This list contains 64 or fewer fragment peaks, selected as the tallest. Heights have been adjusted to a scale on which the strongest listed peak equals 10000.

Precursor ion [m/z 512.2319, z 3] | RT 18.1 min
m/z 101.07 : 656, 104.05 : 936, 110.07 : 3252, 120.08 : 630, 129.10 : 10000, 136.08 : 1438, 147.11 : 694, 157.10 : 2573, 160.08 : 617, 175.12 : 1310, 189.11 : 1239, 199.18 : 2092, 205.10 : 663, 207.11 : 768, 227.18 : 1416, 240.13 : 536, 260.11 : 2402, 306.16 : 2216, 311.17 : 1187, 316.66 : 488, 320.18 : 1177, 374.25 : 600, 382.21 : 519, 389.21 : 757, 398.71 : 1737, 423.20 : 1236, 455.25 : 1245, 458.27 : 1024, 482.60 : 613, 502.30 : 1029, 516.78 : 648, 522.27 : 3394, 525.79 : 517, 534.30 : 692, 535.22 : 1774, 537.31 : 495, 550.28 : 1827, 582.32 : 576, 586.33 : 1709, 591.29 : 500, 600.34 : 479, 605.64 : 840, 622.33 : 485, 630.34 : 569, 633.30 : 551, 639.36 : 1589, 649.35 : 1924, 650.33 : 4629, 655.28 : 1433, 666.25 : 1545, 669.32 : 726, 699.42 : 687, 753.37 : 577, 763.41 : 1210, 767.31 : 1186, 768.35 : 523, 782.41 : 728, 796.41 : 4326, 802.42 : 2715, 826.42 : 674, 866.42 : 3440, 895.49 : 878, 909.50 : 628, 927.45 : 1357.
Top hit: IAHM(+15.99)GELTMNDMR
Estimated confidence: very likely, 90%
PTMs: oxidation on M4
Chemical formula: C61H103N19O21S3
Monoisotopic mass: 1533.6738 Da
Mass error: +0.0 ppm
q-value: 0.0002
Species: Akkermansia muciniphila
Measured neutral mass: 1533.674 Da
Order not fixed by the main ion series: I1-E6, T8-M9, N10-D11
Identified fragments:
m/z 110.07: imm(H)
m/z 306.16: y2+
m/z 535.22: y4+
m/z 655.28: b6+
m/z 175.12: y1+
m/z 767.31: y6+
m/z 104.05: imm(M)
m/z 591.29: b6-CH4SO+
Likely also present: GVCLQVM(+15.99)TR [z=2] - b2+ 157.10, b3+ 260.11, y3+ 423.20, y4+ 522.27, y5+ 650.33, y6+ 763.41, y7+ 866.42

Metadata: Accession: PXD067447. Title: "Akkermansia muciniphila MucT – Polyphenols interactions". The analysed material came from Akkermansia muciniphila ATCC BAA-835. Experimental condition: strain: MucT (ATCC BAA-835); material: cells; medium: basal medium; treatment: vehicle control; time: 21 h. Digestion: trypsin. The fragmentation method was HCD, and the measurements were made on Orbitrap Exploris 480.